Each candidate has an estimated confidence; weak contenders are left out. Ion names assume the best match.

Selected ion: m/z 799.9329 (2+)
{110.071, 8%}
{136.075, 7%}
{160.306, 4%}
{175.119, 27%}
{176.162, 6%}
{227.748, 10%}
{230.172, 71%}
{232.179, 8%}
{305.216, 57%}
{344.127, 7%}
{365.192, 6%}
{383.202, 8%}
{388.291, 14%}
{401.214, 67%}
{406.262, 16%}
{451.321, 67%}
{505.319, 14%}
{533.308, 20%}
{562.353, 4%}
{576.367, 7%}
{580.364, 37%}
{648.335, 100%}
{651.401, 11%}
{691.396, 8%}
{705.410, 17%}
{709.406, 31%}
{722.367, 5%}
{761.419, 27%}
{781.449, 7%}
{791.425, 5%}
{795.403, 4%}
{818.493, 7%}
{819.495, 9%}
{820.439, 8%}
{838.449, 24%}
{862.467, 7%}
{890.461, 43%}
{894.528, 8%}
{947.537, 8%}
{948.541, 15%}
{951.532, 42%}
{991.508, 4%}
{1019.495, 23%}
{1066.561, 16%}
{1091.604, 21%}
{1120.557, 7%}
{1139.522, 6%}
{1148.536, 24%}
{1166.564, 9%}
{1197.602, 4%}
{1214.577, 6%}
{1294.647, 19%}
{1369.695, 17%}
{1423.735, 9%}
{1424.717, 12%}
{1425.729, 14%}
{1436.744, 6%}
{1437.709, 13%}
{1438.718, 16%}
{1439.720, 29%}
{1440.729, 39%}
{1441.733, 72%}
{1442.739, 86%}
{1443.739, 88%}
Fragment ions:
ion	m/z
y1 +K(tmtpro)	451.321
y2 +E	580.364
y3 +E	709.406
y4 +E	838.449
y5 +L	951.532
y6 +D	1066.561
y7 +M	1197.602
b2 +(tmtpro)-PM	533.308
b3 +D	648.335
b4 +L	761.419
b5 +E	890.461
y2-H2O	562.353
y3-H2O	691.396
y4-H2O	820.439
a5	862.467
prec-NH3 2+	791.425
intact tag	305.216
Sequence: (tmtpro)-PMDLEEEK(tmtpro) (prob. 99%)
Theoretical neutral mass: 1597.8519 Da; Mass error: -0.4 ppm; Bond coverage: 7 of 7; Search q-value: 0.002; Protein match: Calmegin (CLGN, O14967); Position in protein: 533-540; Organism: Homo sapiens; Observed mass: 1597.851 Da; Order not shown by the fragments: none

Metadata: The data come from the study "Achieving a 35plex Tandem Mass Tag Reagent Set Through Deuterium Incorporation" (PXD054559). Organism: Homo sapiens. The sample: material: cells. Digestion of the proteins employed trypsin. Fragmented using HCD.